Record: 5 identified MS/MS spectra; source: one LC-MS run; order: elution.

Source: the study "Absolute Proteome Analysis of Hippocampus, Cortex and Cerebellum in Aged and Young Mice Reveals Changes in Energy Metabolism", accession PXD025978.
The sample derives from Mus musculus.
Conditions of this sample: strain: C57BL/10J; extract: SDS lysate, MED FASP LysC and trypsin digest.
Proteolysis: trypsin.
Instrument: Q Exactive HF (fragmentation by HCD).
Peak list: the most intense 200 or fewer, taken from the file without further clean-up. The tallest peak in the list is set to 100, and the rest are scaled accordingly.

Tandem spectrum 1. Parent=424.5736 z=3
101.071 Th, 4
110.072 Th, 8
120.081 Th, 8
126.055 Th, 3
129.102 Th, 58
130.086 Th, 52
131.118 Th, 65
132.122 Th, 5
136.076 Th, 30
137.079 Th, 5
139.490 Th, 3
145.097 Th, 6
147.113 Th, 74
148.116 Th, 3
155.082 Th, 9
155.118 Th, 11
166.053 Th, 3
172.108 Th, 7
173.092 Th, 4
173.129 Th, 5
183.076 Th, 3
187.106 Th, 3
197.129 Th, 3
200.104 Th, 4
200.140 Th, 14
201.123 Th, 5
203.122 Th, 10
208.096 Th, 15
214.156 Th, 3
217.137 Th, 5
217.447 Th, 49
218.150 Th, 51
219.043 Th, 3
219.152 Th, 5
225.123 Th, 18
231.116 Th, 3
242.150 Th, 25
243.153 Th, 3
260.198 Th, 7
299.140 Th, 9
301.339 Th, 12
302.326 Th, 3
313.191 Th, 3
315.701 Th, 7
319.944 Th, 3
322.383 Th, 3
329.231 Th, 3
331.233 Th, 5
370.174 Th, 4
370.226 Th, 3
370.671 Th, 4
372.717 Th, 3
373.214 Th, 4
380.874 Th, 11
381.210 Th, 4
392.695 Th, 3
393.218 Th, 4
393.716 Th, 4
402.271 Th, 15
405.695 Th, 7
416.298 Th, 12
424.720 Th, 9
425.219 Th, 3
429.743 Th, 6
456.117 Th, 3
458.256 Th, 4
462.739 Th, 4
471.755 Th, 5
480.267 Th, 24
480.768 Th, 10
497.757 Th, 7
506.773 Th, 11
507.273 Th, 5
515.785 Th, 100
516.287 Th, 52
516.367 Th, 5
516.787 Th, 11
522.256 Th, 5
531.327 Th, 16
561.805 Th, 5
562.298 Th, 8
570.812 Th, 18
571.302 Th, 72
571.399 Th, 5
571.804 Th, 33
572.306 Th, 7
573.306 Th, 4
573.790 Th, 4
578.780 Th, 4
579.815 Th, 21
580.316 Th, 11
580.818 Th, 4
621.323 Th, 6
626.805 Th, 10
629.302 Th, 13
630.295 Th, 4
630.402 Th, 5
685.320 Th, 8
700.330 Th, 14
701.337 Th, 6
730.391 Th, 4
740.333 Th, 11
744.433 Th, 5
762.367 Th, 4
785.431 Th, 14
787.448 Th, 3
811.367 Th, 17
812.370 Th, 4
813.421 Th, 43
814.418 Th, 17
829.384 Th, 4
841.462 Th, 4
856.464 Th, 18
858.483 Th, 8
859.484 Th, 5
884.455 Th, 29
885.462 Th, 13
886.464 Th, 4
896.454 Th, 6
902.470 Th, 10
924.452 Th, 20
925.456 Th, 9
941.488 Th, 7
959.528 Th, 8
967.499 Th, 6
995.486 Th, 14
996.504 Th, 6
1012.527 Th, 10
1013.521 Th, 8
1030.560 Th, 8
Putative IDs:
  LQATNARDALAK	0.99
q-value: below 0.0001 | Protein's organism: Mus musculus
Marked peaks:
101.071  immonium Q
129.102  y1-H2O
130.086  y1-NH3
145.097  internal-AT-CO
147.113  y1
148.116  y1 13C
155.082  internal-AT-H2O
172.108  internal-QA-CO
173.092  internal-AT
200.104  internal-QA
200.140  y2-H2O
201.123  y2-NH3
214.156  a2
218.150  y2
219.152  y2 13C
225.123  b2-NH3
242.150  b2
243.153  b2 13C
313.191  b3
331.233  y3
402.271  y4
429.743  y8++
471.755  y9-NH3++
480.267  y9++
480.768  y9++ 13C
515.785  y10++
516.287  y10++ 13C
516.787  y10++ 13C2
570.812  y11-H2O++
571.302  y11-NH3++
571.804  y11-NH3++ 13C
572.306  y11-NH3++ 13C2
579.815  y11++
580.316  y11++ 13C
580.818  y11++ 13C2
744.433  y7
858.483  y8
859.484  y8 13C
924.452  b9-NH3
925.456  b9-NH3 13C
941.488  b9
959.528  y9
1030.560  y10

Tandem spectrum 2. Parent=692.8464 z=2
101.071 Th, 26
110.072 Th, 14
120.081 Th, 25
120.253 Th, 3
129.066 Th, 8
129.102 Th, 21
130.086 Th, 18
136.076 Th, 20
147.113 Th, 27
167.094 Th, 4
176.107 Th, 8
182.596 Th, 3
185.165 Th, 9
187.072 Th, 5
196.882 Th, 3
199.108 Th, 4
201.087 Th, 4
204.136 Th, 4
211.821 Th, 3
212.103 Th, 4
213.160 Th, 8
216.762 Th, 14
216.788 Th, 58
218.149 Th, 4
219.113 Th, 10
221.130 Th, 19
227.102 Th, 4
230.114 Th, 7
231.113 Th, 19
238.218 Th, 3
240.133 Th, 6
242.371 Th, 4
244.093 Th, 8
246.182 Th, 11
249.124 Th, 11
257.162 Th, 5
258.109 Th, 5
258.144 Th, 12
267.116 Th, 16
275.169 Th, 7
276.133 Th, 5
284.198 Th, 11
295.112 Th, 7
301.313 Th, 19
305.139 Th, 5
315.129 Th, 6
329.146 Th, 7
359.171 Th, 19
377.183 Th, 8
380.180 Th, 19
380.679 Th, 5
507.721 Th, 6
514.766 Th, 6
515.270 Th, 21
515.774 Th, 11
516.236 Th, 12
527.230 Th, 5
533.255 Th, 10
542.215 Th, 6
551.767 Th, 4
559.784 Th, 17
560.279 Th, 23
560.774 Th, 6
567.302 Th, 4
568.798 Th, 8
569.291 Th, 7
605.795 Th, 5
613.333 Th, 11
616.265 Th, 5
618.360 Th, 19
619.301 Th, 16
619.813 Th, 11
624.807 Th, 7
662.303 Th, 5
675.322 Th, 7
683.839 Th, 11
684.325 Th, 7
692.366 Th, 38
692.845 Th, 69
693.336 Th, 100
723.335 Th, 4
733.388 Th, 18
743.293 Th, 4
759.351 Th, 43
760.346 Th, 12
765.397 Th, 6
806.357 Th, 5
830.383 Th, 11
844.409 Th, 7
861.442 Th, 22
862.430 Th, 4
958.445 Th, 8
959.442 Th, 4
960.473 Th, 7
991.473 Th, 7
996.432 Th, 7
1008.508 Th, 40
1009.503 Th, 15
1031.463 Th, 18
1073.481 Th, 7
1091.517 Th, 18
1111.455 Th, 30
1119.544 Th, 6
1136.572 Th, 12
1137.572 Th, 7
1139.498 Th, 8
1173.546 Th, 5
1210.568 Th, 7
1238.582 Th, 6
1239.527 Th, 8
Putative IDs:
  FTQFQDSREVK	0.99
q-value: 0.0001 | Protein's organism: Mus musculus
Marked peaks:
101.071  immonium Q
120.081  immonium F
129.102  y1-H2O
130.086  y1-NH3
147.113  y1
221.130  a2
231.113  b2-H2O
246.182  y2
249.124  b2
359.171  b3-H2O
377.183  b3
559.784  y9-H2O++
560.279  y9-NH3++
568.798  y9++
618.360  y5
683.839  p-H2O++
684.325  p-NH3++
692.845  p++
733.388  y6
844.409  y7-NH3
861.442  y7
991.473  y8-NH3
1008.508  y8
1009.503  y8 13C
1119.544  y9-NH3
1136.572  y9
1137.572  y9 13C
1139.498  b9
1238.582  b10
Further peaks fit a co-eluting peptide: AGEASAESTGAADGAAPEEGEAK/3 at m/z 692.64, with b2 129.066, y2 218.149, b3 258.109, b4 329.146, y5 533.255, y6 662.303, y7 759.351, y10 958.445, y11 1073.481

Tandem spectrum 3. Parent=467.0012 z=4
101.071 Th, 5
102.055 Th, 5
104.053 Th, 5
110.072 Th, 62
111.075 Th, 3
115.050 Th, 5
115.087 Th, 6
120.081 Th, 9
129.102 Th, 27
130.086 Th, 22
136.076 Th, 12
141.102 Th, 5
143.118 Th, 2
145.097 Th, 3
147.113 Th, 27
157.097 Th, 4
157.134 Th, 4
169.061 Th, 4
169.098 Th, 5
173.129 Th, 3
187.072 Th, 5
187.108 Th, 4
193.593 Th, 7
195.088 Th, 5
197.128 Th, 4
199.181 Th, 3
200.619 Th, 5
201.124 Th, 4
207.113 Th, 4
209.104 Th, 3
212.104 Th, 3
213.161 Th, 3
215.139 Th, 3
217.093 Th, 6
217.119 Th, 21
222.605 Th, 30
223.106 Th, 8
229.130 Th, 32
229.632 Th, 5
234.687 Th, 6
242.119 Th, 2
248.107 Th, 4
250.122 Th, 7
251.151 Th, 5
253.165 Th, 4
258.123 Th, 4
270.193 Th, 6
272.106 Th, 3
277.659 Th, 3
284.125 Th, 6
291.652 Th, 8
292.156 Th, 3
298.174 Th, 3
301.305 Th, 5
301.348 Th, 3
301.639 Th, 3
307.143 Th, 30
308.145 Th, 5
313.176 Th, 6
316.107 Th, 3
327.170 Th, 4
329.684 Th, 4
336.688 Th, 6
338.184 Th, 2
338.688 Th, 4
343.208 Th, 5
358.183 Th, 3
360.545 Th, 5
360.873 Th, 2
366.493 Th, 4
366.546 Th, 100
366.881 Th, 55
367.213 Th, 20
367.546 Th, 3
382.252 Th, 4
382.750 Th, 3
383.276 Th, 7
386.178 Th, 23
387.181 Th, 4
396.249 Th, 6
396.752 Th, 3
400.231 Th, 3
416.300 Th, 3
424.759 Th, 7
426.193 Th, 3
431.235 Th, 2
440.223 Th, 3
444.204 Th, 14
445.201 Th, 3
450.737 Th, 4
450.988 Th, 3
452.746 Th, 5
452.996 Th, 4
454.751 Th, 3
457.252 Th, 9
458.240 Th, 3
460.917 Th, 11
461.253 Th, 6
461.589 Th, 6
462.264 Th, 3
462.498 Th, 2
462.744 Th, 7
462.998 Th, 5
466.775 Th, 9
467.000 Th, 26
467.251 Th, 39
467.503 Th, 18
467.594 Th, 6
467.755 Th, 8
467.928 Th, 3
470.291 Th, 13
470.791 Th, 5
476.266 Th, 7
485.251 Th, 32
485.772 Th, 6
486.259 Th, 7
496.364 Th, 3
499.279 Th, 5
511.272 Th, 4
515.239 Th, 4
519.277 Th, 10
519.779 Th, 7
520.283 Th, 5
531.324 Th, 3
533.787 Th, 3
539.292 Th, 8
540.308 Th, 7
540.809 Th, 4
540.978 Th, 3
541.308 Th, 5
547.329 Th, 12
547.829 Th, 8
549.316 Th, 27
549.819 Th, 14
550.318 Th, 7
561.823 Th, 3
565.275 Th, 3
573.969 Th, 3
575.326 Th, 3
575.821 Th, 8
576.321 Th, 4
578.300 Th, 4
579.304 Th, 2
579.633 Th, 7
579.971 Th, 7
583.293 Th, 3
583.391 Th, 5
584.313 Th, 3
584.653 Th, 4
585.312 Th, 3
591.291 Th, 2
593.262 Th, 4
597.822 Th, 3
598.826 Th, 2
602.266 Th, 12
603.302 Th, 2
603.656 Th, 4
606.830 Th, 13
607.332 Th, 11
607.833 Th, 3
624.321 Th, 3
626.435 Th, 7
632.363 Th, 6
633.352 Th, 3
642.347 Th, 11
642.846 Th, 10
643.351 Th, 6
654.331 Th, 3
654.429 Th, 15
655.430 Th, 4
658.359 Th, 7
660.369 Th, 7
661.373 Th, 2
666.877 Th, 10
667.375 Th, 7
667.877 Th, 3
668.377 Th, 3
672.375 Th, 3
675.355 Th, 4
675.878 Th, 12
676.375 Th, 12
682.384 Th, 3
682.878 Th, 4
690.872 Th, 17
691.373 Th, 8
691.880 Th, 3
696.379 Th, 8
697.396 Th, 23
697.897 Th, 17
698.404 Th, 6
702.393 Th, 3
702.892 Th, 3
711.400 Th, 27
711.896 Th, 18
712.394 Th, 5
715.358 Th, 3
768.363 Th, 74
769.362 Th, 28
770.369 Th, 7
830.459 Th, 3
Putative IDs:
  GGDRVPADLRIISAHGCK	0.99
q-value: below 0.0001 | Protein's organism: Mus musculus
Marked peaks:
110.072  immonium H
111.075  immonium H 13C
115.050  b2
129.102  y1-H2O
130.086  y1-NH3
141.102  internal-PA-CO
147.113  y1
169.098  internal-PA
173.129  internal-IS-CO
187.072  internal-AD
193.593  b4++
195.088  internal-HG
197.128  internal-VP
201.124  internal-IS
209.104  internal-AH
222.605  y4++
223.106  y4++ 13C
250.122  y2
258.123  y5++
270.193  internal-LR
284.125  internal-PAD
291.652  b6++
292.156  b6++ 13C
307.143  y3
308.145  y3 13C
327.170  b7++
358.183  y7++
366.546  y10+++
366.881  y10+++ 13C
367.213  y10+++ 13C2
367.546  y10+++ 13C3
383.276  internal-LRI
386.178  b4
387.181  b4 13C
426.193  y4-H2O
444.204  y4
452.746  y17++++
452.996  y17++++ 13C
457.252  a5
460.917  y13+++
461.253  y13+++ 13C
461.589  y13+++ 13C2
462.498  p-H2O++++
462.744  p-NH3++++
462.998  p-NH3++++ 13C
467.000  p++++
467.251  p++++ 13C
467.503  p++++ 13C2
467.755  p++++ 13C3
485.251  b5
486.259  b5 13C
496.364  internal-LRII
515.239  y5
519.277  b10++
519.779  b10++ 13C
520.283  b10++ 13C2
539.292  b16+++
540.308  y10-H2O++
540.809  y10-H2O++ 13C
541.308  y10-H2O++ 13C2
549.316  y10++
549.819  y10++ 13C
550.318  y10++ 13C2
565.275  b6-NH3
575.821  b11++
576.321  b11++ 13C
584.313  y16+++
584.653  y16+++ 13C
597.822  y11-H2O++
602.266  y6
606.830  y11++
607.332  y11++ 13C
607.833  y11++ 13C2
632.363  b12++
642.347  y12++
642.846  y12++ 13C
643.351  y12++ 13C2
666.877  b13-H2O++
667.375  b13-H2O++ 13C
667.877  b13-H2O++ 13C2
668.377  b13-H2O++ 13C3
675.878  b13++
676.375  b13++ 13C
690.872  y13++
691.373  y13++ 13C
691.880  y13++ 13C2
702.393  b14-H2O++
702.892  b14-H2O++ 13C
711.400  b14++
711.896  b14++ 13C
712.394  b14++ 13C2
715.358  y7
768.363  b8
769.362  b8 13C
770.369  b8 13C2

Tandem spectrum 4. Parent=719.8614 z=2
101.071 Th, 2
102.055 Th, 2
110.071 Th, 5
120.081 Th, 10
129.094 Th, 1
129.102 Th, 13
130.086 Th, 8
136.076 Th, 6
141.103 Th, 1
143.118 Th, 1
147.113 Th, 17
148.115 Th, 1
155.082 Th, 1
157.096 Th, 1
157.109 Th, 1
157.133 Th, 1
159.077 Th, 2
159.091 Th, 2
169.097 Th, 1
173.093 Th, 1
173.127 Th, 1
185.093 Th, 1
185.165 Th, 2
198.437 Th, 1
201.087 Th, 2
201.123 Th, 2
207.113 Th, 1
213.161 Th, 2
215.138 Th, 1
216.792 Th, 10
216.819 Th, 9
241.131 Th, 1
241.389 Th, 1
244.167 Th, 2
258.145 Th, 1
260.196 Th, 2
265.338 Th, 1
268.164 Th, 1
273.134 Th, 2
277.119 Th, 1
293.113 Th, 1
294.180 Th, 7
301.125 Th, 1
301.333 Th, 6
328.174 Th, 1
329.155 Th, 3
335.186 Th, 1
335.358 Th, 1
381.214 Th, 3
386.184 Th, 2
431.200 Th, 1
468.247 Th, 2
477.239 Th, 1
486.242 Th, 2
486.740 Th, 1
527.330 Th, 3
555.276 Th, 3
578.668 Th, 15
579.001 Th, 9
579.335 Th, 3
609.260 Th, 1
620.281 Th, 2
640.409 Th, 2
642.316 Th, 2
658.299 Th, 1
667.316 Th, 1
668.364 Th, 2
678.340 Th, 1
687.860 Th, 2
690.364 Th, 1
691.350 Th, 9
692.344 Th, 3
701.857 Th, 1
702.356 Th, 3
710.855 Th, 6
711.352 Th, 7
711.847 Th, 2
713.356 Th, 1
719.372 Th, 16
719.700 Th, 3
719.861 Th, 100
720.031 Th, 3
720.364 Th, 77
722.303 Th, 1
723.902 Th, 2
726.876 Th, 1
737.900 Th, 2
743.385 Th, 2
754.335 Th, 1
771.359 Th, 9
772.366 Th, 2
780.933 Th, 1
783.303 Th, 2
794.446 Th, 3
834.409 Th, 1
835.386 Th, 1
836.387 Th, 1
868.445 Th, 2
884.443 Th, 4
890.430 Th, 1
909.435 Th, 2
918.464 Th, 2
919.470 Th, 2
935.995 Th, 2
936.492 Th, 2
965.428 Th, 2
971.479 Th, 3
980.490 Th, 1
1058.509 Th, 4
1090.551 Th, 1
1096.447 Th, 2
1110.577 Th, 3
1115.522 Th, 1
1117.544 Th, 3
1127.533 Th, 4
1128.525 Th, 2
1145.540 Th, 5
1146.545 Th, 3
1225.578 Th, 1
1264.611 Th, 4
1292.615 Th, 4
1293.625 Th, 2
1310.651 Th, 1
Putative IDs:
  RGDELAELSSSFK	0.99
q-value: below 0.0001 | Protein's organism: Mus musculus
Marked peaks:
102.055  immonium E
120.081  immonium F
129.102  y1-H2O
130.086  y1-NH3
147.113  y1
148.115  y1 13C
294.180  y2
329.155  b3
381.214  y3
386.184  b7++
468.247  y4
477.239  b9-H2O++
486.242  b9++
486.740  b9++ 13C
555.276  y5
642.316  b6
668.364  y6
710.855  p-H2O++
711.352  p-NH3++
711.847  p-NH3++ 13C
719.861  p++
720.364  p++ 13C
754.335  b7-NH3
771.359  b7
772.366  b7 13C
868.445  y8
884.443  b8
971.479  b9
1058.509  b10
1110.577  y10
1117.544  a11
1127.533  b11-H2O
1145.540  b11
1146.545  b11 13C
1225.578  y11
1264.611  y12-H2O
1292.615  b12
1293.625  b12 13C

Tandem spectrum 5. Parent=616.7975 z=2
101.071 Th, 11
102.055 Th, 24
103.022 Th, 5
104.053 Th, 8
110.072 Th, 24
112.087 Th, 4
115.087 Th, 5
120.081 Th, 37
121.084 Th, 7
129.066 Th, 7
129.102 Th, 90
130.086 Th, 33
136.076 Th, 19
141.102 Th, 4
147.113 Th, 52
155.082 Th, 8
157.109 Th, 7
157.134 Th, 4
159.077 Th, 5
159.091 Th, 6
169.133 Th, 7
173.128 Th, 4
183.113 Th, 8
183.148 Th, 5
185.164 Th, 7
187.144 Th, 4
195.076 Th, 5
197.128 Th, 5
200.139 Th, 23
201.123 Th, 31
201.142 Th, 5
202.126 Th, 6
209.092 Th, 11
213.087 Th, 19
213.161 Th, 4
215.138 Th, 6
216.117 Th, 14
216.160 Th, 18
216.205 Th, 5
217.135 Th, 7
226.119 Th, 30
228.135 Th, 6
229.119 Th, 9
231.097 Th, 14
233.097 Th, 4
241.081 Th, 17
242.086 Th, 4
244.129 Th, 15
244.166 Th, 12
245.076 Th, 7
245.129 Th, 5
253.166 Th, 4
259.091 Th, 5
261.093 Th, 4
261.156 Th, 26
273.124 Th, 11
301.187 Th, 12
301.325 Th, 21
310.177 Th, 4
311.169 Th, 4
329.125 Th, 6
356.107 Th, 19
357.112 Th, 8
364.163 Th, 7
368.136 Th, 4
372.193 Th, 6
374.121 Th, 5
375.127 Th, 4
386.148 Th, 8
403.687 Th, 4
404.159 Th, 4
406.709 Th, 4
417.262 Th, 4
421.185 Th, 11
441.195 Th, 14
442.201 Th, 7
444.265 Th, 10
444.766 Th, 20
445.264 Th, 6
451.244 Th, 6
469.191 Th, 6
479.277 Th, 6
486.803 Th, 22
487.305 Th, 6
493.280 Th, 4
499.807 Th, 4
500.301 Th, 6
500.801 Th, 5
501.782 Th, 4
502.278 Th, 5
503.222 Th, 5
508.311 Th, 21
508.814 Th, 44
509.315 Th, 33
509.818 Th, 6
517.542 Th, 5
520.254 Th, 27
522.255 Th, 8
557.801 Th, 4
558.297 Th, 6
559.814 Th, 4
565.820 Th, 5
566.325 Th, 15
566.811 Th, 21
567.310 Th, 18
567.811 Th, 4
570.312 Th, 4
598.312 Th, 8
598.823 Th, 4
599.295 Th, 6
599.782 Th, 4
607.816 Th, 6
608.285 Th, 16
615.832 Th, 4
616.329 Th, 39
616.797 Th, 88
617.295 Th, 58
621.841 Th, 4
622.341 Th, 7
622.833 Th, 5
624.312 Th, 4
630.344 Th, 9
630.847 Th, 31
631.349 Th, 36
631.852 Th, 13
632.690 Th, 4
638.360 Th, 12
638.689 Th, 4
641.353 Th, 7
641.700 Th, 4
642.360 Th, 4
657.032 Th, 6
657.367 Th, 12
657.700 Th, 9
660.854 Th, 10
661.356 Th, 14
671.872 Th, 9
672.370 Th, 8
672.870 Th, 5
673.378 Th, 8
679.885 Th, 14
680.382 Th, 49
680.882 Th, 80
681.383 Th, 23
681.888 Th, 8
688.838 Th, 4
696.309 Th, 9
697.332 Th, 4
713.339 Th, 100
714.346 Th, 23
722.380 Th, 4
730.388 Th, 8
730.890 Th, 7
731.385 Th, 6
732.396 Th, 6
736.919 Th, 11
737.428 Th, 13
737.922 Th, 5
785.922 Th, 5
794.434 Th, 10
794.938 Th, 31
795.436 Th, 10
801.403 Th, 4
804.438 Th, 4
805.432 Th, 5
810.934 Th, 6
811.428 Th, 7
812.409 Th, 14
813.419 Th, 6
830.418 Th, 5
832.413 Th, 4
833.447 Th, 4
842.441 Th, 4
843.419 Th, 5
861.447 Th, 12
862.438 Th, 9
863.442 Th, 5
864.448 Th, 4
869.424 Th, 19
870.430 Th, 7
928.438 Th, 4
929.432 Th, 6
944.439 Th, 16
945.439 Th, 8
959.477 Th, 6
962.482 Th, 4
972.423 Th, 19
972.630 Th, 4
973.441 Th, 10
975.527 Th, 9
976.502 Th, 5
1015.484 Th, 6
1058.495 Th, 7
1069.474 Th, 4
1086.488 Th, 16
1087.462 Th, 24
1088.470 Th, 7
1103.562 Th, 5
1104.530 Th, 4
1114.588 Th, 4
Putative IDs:
  RFFFDVGCNK	0.99
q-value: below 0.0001 | Protein's organism: Mus musculus
Marked peaks:
112.087  immonium R-NH3
120.081  immonium F
121.084  immonium F 13C
129.102  y1-H2O
130.086  y1-NH3
147.113  y1
244.129  y2-NH3
261.156  y2
364.163  y3
404.159  y4-NH3
406.709  b6++
421.185  y4
451.244  b3
503.222  y5-NH3
520.254  y5
598.312  b4
608.285  p-NH3++
616.797  p++
617.295  p++ 13C
696.309  b5-NH3
713.339  b5
714.346  b5 13C
812.409  b6
813.419  b6 13C
869.424  b7
870.430  b7 13C
1086.488  b9